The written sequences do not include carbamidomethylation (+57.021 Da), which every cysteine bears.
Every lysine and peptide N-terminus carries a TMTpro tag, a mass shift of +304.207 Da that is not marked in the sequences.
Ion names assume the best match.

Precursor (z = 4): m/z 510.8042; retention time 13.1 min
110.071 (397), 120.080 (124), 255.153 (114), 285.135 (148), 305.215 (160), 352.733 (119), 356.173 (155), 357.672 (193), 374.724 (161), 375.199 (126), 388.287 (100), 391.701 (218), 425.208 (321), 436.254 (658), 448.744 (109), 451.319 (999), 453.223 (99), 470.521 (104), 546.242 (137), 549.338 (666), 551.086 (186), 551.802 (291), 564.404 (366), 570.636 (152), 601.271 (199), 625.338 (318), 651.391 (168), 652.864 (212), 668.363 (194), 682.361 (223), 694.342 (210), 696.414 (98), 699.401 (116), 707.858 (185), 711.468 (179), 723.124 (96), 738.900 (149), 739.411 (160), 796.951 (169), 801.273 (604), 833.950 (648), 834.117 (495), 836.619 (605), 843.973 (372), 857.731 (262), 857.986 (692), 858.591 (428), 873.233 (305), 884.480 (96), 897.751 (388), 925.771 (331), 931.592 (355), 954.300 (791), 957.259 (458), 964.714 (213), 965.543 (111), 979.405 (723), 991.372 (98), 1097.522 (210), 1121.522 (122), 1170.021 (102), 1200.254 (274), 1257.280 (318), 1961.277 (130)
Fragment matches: [(451.319, "y1"), (564.404, "y2"), (436.254, "b1"), (549.338, "b2"), (965.543, "b6"), (551.802, "b7^2"), (625.338, "b8^2"), (682.361, "b9^2"), (738.900, "b10^2"), (356.173, "AFH internal"), (375.199, "FNI internal"), (453.223, "PAFH internal"), (546.242, "FHFN internal"), (110.071, "imm(H)"), (120.080, "imm(F)"), (305.215, "tag ion")]
Best candidate: MLTPAFHFNILK [0.99]
PTMs: only the fixed ones
Elemental formula: C85[13C]14H156N18[15N]4O21S
Precursor error: -0.5 ppm
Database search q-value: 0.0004
Neutral mass: 2039.188 Da
Order not shown by the fragments: T3-F6

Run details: The origin of the sample is Homo sapiens. Recorded for this sample: run type: fraction series; material: spinal cord tissue; extract: high-pH reversed-phase peptide fraction; fraction: 60. The enzyme used for digestion was trypsin. Instrument: Orbitrap Astral; fragmentation: HCD.